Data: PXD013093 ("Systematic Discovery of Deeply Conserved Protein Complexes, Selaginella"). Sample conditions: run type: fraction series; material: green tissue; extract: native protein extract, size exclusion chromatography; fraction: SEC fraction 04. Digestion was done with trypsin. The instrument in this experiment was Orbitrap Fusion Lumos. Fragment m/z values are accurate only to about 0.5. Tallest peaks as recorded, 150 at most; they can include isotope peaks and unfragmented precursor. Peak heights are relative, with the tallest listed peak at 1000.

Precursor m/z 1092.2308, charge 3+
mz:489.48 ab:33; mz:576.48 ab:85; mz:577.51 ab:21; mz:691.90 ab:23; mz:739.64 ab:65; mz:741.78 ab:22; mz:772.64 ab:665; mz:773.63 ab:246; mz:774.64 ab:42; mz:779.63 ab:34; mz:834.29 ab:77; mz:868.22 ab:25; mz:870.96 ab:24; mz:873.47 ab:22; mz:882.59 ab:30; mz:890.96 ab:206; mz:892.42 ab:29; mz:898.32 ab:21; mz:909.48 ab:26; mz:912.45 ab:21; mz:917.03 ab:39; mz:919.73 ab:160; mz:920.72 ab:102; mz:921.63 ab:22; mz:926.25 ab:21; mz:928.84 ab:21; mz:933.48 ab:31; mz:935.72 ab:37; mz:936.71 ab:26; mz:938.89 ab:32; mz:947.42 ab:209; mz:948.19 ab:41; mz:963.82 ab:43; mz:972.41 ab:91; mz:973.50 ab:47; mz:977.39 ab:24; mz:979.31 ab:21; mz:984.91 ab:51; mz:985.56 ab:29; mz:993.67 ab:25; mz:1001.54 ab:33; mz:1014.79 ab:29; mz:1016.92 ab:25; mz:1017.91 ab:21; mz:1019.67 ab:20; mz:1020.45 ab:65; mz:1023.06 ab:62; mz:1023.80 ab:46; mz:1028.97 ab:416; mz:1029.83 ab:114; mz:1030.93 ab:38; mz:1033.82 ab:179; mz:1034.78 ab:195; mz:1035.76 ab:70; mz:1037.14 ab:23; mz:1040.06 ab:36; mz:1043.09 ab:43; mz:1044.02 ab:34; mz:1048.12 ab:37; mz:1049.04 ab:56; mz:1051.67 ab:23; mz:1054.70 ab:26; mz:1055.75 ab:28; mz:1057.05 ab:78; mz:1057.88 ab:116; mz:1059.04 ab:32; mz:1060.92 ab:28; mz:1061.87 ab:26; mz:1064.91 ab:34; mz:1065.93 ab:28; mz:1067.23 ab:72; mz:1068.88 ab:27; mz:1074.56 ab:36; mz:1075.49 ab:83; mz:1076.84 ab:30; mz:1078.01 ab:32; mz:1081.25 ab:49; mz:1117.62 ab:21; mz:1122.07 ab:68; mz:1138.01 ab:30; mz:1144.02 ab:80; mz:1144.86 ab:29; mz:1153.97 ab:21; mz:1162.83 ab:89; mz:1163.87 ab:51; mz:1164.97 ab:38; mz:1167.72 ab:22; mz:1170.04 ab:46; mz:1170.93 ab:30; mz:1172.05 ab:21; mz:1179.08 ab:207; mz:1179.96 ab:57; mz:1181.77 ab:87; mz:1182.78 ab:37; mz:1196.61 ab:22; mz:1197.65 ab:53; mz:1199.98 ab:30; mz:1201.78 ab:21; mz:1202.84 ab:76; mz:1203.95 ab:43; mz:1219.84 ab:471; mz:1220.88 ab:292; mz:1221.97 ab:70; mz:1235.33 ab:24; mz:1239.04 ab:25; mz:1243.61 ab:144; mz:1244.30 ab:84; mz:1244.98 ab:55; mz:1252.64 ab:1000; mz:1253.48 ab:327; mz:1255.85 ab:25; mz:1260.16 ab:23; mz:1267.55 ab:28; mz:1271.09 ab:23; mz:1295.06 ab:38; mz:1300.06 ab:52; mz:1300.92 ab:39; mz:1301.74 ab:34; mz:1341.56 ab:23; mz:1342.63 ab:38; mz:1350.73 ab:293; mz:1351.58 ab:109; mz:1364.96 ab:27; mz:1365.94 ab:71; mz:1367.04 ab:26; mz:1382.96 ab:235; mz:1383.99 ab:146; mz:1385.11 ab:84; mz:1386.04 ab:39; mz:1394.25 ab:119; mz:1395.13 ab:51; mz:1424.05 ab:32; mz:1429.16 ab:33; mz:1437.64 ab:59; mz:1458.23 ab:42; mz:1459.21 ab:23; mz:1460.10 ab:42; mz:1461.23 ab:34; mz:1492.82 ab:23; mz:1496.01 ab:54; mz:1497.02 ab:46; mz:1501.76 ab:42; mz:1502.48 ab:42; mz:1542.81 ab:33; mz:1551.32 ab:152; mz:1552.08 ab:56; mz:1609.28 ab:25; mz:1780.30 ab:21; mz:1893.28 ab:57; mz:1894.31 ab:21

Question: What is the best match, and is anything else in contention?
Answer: AAIRDPDPVVFLENELLYGENFPVSSQVR, high

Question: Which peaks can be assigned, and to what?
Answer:
y4	489.48
y5	576.48
y5 iso1	577.51
b7	739.64
y7	772.64
y7 iso1	773.63
b16++	890.96
y8	919.73
y8 iso1	920.72
b9	935.72
b9 iso1	936.71
b17++	947.42
b18++	1028.97
y9	1033.82
b10	1034.78
b10 iso1	1035.76
y10	1162.83
b21++	1179.08
b11	1181.77
b11 iso1	1182.78
y11-H2O	1201.78
y11-NH3	1202.84
y11-NH3 iso1	1203.95
y11	1219.84
y11 iso1	1220.88
b22-H2O++	1243.61
y12	1382.96
y12 iso1	1383.99
y13	1496.01
y13 iso1	1497.02
b17	1893.28
b17 iso1	1894.31

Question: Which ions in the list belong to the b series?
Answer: b7, b9, b10, b11, b16, b17, b18 and b21.

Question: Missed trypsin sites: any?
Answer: Number missed: 1, directly after R4.